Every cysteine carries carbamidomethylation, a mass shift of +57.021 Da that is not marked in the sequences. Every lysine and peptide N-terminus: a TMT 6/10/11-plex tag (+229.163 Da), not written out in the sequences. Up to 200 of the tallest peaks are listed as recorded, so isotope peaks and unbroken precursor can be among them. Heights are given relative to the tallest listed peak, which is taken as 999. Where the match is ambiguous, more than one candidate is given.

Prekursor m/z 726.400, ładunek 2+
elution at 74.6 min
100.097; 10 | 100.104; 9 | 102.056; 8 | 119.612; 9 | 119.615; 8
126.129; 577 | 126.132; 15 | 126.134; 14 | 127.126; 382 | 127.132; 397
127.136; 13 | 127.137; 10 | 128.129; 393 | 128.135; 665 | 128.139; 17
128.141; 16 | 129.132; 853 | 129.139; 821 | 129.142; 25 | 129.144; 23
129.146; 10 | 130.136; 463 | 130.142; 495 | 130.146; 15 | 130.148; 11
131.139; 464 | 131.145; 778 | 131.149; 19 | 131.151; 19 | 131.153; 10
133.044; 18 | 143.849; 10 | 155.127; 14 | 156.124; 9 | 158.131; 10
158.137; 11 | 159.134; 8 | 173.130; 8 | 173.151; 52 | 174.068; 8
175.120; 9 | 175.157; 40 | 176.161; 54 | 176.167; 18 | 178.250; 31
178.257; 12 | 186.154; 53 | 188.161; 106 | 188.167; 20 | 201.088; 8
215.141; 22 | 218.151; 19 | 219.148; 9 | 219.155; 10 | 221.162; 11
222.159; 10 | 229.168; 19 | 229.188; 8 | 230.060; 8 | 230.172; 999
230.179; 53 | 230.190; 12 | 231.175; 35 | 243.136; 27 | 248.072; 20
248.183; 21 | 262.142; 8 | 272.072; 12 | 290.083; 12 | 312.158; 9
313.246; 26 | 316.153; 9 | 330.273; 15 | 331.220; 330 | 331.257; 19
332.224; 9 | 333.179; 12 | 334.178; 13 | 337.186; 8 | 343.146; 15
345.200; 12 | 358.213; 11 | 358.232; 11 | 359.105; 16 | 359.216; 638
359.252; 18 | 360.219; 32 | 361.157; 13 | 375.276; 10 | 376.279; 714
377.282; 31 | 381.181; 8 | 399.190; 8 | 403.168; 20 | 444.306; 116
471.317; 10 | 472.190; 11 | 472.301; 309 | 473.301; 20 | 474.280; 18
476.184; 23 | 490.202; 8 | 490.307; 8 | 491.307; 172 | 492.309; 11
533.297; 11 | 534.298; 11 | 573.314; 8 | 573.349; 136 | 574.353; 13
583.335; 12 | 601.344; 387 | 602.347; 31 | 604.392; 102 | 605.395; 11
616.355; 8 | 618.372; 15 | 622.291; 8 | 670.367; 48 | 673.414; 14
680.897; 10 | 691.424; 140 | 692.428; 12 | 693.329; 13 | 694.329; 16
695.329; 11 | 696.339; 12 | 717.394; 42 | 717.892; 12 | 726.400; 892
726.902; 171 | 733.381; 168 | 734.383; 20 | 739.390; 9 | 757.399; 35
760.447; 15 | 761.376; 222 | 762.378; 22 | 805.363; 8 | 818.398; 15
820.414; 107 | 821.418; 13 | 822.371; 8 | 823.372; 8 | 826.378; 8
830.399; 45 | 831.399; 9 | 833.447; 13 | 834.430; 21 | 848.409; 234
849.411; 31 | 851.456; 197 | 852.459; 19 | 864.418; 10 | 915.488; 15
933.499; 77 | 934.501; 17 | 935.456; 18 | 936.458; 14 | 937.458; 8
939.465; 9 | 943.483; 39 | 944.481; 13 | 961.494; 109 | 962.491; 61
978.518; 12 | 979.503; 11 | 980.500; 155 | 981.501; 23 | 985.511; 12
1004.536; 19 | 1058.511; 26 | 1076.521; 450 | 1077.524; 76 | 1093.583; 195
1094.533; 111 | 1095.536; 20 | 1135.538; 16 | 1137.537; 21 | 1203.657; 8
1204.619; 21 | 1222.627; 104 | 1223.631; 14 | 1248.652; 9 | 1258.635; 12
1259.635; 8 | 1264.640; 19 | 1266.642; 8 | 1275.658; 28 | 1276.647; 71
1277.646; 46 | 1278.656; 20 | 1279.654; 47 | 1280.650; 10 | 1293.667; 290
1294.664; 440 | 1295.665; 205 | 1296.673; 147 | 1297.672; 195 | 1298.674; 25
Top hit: ELECSLDK 99%
Modifications: only the fixed ones | Calculated monoisotopic mass: 1450.7743 Da | Bonds covered: 7 of 7 | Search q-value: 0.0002 | Protein match: FAD-dependent pyridine nucleotide-disulphide oxidoreductase (Dhaf_0851, B8FX28) | Protein's organism: Desulfitobacterium hafniense | Residues whose order the peaks leave open: none
Ions assigned: y1 = 376.279, y2 = 491.307, y3 = 604.392, y4 = 691.424, y5 = 851.456, y6 = 980.500, y7 = 1093.583, b1 = 359.216, b2 = 472.301, b3 = 601.344, b4 = 761.376, b5 = 848.409, b6 = 961.494, b7 = 1076.521, y1-NH3 = 359.252, y2-NH3 = 474.280, y4-H2O = 673.414, y5-H2O = 833.447, y5-NH3 = 834.430, b3-H2O = 583.335, b5-H2O = 830.399, b6-H2O = 943.483, b7-H2O = 1058.511, a1 = 331.220, a2 = 444.306, a3 = 573.349, a4 = 733.381, a5 = 820.414, a6 = 933.499, p-H2O++ = 717.394, p++ = 726.400, internal LE-CO = 215.141, internal CS-H2O = 230.060, internal LE = 243.136, internal CS = 248.072, internal EC-H2O = 272.072, internal EC = 290.083, internal SLD = 316.153, internal CSL-H2O = 343.146, internal CSL = 361.157, internal LEC = 403.168, internal CSLD = 476.184, internal LECS = 490.202, E immonium = 102.056, C(cam) immonium = 133.044, whole tag = 230.172, reporter ion = 126.129, reporter ion = 126.132, reporter ion = 126.134, reporter ion = 127.126, reporter ion = 127.132, reporter ion = 127.136, reporter ion = 127.137, reporter ion = 128.129, reporter ion = 128.135, reporter ion = 128.139, reporter ion = 128.141, reporter ion = 129.132, reporter ion = 129.139, reporter ion = 129.142, reporter ion = 129.144, reporter ion = 130.136, reporter ion = 130.142, reporter ion = 130.146, reporter ion = 130.148, reporter ion = 131.139, reporter ion = 131.145, reporter ion = 131.149, reporter ion = 131.151, whole tag isotope = 231.175, a1 isotope = 332.224, b1 isotope = 360.219, y1 isotope = 377.282, b2 isotope = 473.301, y2 isotope = 492.309, a3 isotope = 574.353, b3 isotope = 602.347, y3 isotope = 605.395, y4 isotope = 692.428, p-H2O++ isotope = 717.892, p++ isotope = 726.902, a4 isotope = 734.383, b4 isotope = 762.378, a5 isotope = 821.418, b5-H2O isotope = 831.399, b5 isotope = 849.411, y5 isotope = 852.459, a6 isotope = 934.501, b6-H2O isotope = 944.481, b6 isotope = 962.491, y6 isotope = 981.501, b7 isotope = 1077.524

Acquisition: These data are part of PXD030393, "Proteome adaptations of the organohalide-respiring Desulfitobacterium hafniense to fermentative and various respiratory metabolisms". The analysed material came from Desulfitobacterium hafniense DCB-2. Experimental condition: strain: DCB-2; material: cells; extract: OFF-Gel peptide fraction; fraction: 01. Enzyme used for proteolysis: trypsin. Data were collected with HCD fragmentation on Orbitrap Fusion Lumos.